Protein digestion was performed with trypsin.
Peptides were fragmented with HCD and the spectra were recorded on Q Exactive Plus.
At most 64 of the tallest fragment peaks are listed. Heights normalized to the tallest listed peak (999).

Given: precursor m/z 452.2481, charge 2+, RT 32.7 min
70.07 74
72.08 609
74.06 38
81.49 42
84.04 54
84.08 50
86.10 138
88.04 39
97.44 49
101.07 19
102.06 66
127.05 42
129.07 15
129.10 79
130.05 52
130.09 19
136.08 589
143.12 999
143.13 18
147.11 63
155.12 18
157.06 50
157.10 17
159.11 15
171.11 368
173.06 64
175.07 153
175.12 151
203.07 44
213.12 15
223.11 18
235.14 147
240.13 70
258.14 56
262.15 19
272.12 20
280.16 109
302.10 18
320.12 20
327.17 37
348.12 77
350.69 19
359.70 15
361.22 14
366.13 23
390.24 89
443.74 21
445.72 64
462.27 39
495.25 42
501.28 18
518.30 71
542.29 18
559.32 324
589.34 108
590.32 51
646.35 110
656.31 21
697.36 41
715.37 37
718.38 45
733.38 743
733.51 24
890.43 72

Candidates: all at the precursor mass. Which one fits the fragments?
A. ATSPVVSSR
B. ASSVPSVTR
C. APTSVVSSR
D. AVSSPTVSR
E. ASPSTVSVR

D fits best. b and y ions matched to peaks: 2 for A, 4 for B, 2 for C, 10 for D and 2 for E.

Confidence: 99%
Peak assignments:
175.12 y1
262.15 y2
361.22 y3
462.27 y4
559.32 y5
280.16 y5^2+
646.35 y6
733.38 y7
171.11 b2
258.14 b3
542.29 y5-NH3
715.37 y7-H2O
240.13 b3-H2O
327.17 b4-H2O
143.12 a2
443.74 precursor-NH3^2+
157.06 int SS-H2O
175.07 int SS
272.12 int SSP
70.07 Imm-P
72.08 Imm-V
74.06 Imm-T